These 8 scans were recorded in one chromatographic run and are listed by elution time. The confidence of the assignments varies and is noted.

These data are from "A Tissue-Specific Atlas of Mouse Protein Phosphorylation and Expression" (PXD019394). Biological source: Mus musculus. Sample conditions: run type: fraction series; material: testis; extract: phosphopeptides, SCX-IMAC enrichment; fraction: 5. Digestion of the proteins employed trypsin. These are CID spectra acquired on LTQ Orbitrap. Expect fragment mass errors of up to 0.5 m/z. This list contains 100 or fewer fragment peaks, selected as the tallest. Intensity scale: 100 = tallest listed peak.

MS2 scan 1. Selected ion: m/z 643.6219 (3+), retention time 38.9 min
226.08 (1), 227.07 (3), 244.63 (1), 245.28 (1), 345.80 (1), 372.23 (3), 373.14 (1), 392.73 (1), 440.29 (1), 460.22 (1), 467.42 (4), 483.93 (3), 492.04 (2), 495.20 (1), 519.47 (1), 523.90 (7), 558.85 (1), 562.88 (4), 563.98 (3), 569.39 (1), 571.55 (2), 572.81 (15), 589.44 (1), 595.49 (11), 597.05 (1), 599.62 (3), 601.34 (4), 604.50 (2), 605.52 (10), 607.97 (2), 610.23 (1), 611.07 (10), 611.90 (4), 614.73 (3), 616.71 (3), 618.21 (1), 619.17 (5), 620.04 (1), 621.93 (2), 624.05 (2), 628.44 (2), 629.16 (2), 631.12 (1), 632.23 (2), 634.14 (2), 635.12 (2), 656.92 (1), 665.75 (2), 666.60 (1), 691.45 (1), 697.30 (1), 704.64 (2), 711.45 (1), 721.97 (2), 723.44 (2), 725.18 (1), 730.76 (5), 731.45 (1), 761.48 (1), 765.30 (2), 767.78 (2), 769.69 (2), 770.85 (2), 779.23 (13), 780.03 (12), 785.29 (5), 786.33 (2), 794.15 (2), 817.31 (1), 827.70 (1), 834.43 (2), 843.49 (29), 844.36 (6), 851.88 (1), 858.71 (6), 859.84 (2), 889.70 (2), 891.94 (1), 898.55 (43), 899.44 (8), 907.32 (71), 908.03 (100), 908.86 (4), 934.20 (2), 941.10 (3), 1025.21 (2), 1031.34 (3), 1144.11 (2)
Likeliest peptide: S[+79.9663]RS[+79.9663]PESQVIGENIKQP (fairly confident)
Calculated monoisotopic mass: 1927.8442 Da
What each peak is: 907.32 [b_15(2+)], 898.55 [y_8], 843.49 [b_14(2+)], 572.81 [b_9(2+)], 779.23 [b_13(2+)], 611.07 [prec-H3PO4(3+)], 605.52 [b_15(3+)], 899.44 [y_8 13C], 523.90 [b_9-H3PO4(2+)], 858.71 [b_15-H3PO4(2+)], 785.29 [y_7], 619.17 [b_5-H3PO4], 601.34 [b_10(2+)], 227.07 [y_2-NH3], 1031.34 [b_8], 372.23 [y_3], 616.71 [b_11-H3PO4(2+)], 665.75 [b_11(2+)], 786.33 [y_7 13C], 620.04 [b_5-H3PO4 13C]

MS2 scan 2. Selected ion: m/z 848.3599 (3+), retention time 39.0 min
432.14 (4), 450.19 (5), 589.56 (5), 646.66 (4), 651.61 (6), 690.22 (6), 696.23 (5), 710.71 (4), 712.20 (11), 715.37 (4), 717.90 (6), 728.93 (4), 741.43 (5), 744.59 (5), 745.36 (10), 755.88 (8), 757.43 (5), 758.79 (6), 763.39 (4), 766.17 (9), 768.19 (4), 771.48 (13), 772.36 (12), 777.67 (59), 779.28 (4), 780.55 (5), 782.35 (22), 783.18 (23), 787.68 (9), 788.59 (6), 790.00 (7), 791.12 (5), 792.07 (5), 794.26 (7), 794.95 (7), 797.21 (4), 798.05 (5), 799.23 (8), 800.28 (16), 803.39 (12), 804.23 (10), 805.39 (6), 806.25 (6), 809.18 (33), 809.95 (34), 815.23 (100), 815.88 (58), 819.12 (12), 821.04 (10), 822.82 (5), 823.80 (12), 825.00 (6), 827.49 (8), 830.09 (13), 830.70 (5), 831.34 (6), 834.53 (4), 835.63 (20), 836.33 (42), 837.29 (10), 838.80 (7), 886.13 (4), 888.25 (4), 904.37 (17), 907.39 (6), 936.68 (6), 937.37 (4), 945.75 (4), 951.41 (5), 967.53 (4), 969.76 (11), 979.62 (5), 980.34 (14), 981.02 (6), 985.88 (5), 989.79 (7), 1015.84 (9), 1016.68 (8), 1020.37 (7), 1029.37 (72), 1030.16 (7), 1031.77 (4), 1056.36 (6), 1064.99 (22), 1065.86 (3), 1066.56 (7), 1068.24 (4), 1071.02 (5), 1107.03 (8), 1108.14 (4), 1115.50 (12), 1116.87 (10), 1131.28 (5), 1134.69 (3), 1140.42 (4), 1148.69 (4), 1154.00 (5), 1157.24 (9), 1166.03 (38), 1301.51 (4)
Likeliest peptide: LVTTASYS[+79.9663]S[+79.9663]GDSQAIDSHISTSR (doubtful); alternatively LVTTASYSSGDSQAIDS[+79.9663]HIS[+79.9663]TSR (doubtful); alternatively LVTTASYSSGDSQAIDS[+79.9663]HISTS[+79.9663]R (doubtful); alternatively LVTTASYS[+79.9663]SGDS[+79.9663]QAIDSHISTSR (doubtful)
These differ only in where the modification sits.
What each peak is, taking the likeliest candidate: 1029.37 [y_18(2+) or b_10-H3PO4], 777.67 [y_21(3+)], 815.88 [prec-H3PO4(3+)], 1166.03 [y_21(2+)], 1064.99 [y_19(2+)], 904.37 [y_16(2+)], 980.34 [y_18-H3PO4(2+)], 830.09 [b_16-H3PO4(2+)], 1115.50 [y_20(2+)], 821.04 [y_15(2+)], 1015.84 [y_19-H3PO4(2+) or y_9], 450.19 [y_4]

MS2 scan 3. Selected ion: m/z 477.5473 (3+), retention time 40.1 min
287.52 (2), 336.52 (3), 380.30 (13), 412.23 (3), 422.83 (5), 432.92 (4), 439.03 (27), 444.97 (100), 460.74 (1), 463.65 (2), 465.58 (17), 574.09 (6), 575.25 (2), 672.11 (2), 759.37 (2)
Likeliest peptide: HS[+79.9663]SIS[+79.9663]PSTLTLK (tentative); alternatively HSS[+79.9663]IS[+79.9663]PSTLTLK (doubtful); alternatively HS[+79.9663]S[+79.9663]ISPSTLTLK (doubtful)
These differ only in where the modification sits.
What each peak is, taking the likeliest candidate: 444.97 [prec-H3PO4(3+)], 380.30 [y_7(2+)], 574.09 [b_5-H3PO4], 759.37 [y_7], 463.65 [y_8(2+)], 672.11 [b_5], 287.52 [b_5-H3PO4(2+)]

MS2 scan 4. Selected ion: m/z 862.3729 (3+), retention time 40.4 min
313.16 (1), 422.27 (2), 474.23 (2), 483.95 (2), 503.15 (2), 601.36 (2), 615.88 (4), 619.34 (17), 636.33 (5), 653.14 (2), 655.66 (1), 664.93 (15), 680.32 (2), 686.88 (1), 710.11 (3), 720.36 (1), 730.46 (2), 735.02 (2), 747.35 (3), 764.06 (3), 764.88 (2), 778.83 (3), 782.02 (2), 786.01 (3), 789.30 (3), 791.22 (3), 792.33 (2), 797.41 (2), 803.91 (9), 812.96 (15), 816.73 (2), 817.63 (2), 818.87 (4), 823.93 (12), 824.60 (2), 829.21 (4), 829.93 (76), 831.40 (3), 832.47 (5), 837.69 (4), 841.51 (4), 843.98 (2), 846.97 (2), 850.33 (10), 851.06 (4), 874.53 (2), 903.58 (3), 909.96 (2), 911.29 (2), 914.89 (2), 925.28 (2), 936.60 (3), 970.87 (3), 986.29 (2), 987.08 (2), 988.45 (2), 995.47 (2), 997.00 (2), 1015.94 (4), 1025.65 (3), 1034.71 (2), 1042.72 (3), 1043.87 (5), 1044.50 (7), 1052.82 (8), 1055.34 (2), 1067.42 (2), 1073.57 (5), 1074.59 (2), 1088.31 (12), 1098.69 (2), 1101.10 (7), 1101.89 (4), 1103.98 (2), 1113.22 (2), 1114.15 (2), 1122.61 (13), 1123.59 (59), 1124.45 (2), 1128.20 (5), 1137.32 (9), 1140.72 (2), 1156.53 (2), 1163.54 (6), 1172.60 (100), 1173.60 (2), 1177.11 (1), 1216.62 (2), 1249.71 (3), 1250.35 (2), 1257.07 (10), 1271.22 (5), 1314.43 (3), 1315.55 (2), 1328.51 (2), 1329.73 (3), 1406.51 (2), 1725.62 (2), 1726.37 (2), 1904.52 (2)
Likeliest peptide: LQAADEEEELEGPPS[+79.9663]YKPPT[+79.9663]PK (fairly confident); alternatively LQAADEEEELEGPPSY[+79.9663]KPPT[+79.9663]PK (doubtful)
These differ only in where the modification sits.
Calculated monoisotopic mass: 2584.1023 Da
What each peak is, taking the likeliest candidate: 1172.60 [y_20(2+)], 829.93 [prec-H3PO4(3+)], 1123.59 [y_20-H3PO4(2+)], 664.93 [y_11(2+)], 1122.61 [b_20-H3PO4(2+)], 1088.31 [y_19-H3PO4(2+)], 850.33 [y_14(2+)], 1257.07 [b_11], 1137.32 [y_19(2+)], 1101.10 [y_18(2+)], 1271.22 [y_10], 1128.20 [b_10], 1043.87 [y_17(2+)], 615.88 [y_11-H3PO4(2+)], 829.21 [b_15-H2O(2+)], 1314.43 [b_12], 789.30 [b_15-H3PO4(2+)], 1315.55 [b_12 13C]

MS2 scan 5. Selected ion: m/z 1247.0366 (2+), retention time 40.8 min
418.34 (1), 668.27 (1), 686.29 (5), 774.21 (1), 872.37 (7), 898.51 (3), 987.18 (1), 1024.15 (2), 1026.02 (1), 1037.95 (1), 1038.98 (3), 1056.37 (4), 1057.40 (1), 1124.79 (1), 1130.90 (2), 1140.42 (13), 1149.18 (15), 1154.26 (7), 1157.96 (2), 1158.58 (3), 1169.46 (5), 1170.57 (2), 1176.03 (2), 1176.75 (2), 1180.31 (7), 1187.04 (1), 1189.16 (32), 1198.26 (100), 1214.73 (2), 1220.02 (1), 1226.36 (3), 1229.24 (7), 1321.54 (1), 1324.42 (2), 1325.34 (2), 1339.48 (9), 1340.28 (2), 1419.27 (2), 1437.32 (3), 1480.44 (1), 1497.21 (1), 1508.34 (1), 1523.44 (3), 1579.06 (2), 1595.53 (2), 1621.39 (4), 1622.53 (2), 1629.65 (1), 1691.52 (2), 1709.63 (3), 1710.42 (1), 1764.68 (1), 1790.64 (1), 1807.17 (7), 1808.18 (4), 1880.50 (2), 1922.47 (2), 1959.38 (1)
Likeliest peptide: ITVEKDPDSALGIS[+79.9663]DGETS[+79.9663]PSSK (tentative); alternatively ITVEKDPDSALGIS[+79.9663]DGET[+79.9663]SPSSK (doubtful); alternatively ITVEKDPDSALGISDGET[+79.9663]S[+79.9663]PSSK (doubtful); alternatively ITVEKDPDSALGIS[+79.9663]DGETSPS[+79.9663]SK (doubtful)
These differ only in where the modification sits.
What each peak is, taking the likeliest candidate: 1198.26 [prec-H3PO4(2+)], 1140.42 [y_21(2+)], 1339.48 [y_13-H3PO4 or b_13], 872.37 [y_8], 1154.26 [y_10], 1621.39 [b_15], 898.51 [b_8], 1226.36 [y_12-H3PO4], 1437.32 [y_13], 1523.44 [b_15-H3PO4], 1622.53 [b_15 13C], 774.21 [y_8-H3PO4]

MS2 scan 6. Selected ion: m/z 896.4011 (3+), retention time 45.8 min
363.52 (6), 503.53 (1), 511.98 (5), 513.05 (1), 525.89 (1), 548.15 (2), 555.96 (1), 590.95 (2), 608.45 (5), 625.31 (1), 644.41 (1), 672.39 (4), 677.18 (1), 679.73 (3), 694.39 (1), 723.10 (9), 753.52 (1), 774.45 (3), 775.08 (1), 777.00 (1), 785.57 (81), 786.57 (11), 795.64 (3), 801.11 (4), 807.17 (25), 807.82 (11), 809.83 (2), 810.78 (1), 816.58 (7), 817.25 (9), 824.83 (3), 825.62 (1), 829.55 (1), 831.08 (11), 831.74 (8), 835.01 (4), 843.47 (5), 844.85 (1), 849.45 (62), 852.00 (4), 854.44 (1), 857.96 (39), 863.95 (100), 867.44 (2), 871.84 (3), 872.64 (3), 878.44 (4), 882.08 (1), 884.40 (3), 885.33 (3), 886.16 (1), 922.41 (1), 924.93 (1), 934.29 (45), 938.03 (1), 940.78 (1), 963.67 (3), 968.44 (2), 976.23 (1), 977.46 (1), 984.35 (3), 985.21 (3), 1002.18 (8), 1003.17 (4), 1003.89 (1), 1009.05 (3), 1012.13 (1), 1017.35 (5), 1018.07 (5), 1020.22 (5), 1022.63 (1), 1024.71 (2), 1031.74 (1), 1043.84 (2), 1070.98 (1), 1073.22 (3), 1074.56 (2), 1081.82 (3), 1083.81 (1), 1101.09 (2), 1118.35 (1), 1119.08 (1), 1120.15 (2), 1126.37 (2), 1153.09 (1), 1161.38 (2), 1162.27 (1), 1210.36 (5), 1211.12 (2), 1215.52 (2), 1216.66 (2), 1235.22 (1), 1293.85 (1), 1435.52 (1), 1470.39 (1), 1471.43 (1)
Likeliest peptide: TS[+79.9663]PC[+57.0215]QS[+79.9663]PTVPEYSAPSLPIRPSR (fairly confident); alternatively T[+79.9663]SPC[+57.0215]QS[+79.9663]PTVPEYSAPSLPIRPSR (doubtful)
These differ only in where the modification sits.
Calculated monoisotopic mass: 2686.1863 Da
What each peak is, taking the likeliest candidate: 863.95 [prec-H3PO4(3+)], 785.57 [y_14(2+)], 934.29 [y_17(2+)], 807.17 [y_21(3+)], 723.10 [b_6-H3PO4], 1002.18 [b_8-NH3], 511.98 [y_9(2+)], 1210.36 [y_21(2+)], 672.39 [y_12(2+)], 1003.17 [b_8-NH3 13C], 835.01 [y_15(2+)], 1081.82 [y_19(2+)], 968.44 [y_18-H3PO4(2+)]

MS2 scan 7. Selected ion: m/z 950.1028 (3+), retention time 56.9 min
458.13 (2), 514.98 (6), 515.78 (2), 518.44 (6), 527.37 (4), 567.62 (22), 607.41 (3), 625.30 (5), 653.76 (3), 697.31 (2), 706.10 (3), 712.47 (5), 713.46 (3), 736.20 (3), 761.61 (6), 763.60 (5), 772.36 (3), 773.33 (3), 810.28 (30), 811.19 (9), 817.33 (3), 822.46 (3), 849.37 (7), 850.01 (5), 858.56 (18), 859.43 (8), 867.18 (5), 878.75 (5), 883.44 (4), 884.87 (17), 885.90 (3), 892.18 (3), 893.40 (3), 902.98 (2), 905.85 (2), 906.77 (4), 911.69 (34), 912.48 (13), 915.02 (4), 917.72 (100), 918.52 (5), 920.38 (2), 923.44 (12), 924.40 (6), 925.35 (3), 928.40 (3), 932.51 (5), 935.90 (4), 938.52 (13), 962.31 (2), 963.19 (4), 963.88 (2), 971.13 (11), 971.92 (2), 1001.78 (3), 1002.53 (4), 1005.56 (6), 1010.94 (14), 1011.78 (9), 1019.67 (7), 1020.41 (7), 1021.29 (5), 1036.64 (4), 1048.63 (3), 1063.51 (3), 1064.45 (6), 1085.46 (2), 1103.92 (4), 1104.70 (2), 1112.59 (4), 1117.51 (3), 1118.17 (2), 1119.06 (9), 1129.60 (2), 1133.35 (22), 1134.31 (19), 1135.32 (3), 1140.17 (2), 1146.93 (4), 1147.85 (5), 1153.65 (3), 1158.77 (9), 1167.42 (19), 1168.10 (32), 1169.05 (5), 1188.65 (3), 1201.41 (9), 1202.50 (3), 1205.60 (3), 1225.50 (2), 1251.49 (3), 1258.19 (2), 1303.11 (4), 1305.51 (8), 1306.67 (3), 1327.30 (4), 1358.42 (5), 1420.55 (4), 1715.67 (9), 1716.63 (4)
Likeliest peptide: LHYTPPLQS[+79.9663]PITDGDPLLGQS[+79.9663]PWR (fairly confident)
Calculated monoisotopic mass: 2847.3034 Da
What each peak is: 917.72 [prec-H3PO4(3+)], 810.28 [y_6], 1133.35 [y_9], 567.62 [y_9(2+)], 1134.31 [y_9 13C], 1167.42 [y_20(2+)], 858.56 [b_15(2+)], 1010.94 [b_18-H2O(2+)], 938.52 [y_8-H3PO4], 923.44 [y_7], 971.13 [b_18-H3PO4(2+)], 1119.06 [y_19(2+)], 1715.67 [b_15], 811.19 [y_6 13C], 1158.77 [y_20-H2O(2+) or y_20-NH3(2+)], 1305.51 [y_11], 924.40 [y_7 13C], 1420.55 [y_12], 1112.59 [b_20(2+)], 1146.93 [b_21-H3PO4(2+)], 1716.63 [b_15 13C], 822.46 [b_7], 1048.63 [b_19(2+)], 1306.67 [y_11 13C], 1063.51 [b_20-H3PO4(2+)], 817.33 [y_15-H3PO4(2+)], 1117.51 [b_9], 772.36 [b_13(2+)], 736.20 [y_5-NH3], 458.13 [y_3]

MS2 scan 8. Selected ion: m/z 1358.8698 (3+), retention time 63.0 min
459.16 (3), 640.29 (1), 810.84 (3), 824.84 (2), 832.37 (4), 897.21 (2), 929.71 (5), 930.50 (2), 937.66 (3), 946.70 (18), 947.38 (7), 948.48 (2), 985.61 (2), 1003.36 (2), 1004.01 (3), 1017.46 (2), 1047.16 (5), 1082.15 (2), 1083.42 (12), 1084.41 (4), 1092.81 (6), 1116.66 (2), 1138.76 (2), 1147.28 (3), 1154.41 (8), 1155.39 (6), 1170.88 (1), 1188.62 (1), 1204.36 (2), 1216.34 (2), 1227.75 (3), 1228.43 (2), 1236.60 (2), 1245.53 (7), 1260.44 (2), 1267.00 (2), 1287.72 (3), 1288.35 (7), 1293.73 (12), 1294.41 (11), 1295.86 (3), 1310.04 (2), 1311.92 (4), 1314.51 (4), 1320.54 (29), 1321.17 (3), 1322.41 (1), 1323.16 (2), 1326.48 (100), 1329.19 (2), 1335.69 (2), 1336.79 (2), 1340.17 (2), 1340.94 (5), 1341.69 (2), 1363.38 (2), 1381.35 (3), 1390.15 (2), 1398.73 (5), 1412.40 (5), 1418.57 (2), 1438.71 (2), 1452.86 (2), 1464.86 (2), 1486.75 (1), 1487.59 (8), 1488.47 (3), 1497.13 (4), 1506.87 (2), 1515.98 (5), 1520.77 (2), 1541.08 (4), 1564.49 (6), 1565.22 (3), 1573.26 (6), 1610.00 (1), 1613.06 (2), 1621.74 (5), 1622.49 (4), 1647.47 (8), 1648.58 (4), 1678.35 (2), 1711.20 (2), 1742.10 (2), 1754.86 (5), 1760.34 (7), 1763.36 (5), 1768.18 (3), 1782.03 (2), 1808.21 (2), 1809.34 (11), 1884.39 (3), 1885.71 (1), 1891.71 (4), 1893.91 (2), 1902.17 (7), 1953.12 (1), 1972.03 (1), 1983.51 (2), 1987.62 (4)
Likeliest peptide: SKQDPYIDSLS[+79.9663]GS[+79.9663]EDEASNPFC[+57.0215]FWAGENTNDMFR (tentative); alternatively SKQDPYIDS[+79.9663]LSGS[+79.9663]EDEASNPFC[+57.0215]FWAGENTNDMFR (doubtful); alternatively SKQDPYIDS[+79.9663]LS[+79.9663]GSEDEASNPFC[+57.0215]FWAGENTNDMFR (doubtful); alternatively SKQDPYIDSLS[+79.9663]GSEDEAS[+79.9663]NPFC[+57.0215]FWAGENTNDMFR (doubtful)
These differ only in where the modification sits.
What each peak is, taking the likeliest candidate: 1326.48 [prec-H3PO4(3+)], 946.70 [y_15(2+)], 1083.42 [y_9], 1294.41 [b_22(2+)], 1487.59 [y_12], 1154.41 [y_10], 947.38 [b_8], 1902.17 [b_33-H3PO4(2+)], 1245.53 [b_22-H3PO4(2+)], 1573.26 [y_27-H3PO4(2+)], 1564.49 [y_26(2+)], 1155.39 [y_10 13C], 1314.51 [b_11], 832.37 [b_7], 1891.71 [y_15], 1541.08 [b_27-H3PO4(2+)], 1084.41 [y_9 13C], 1488.47 [y_12 13C], 459.16 [b_4], 897.21 [y_7], 948.48 [b_8 13C]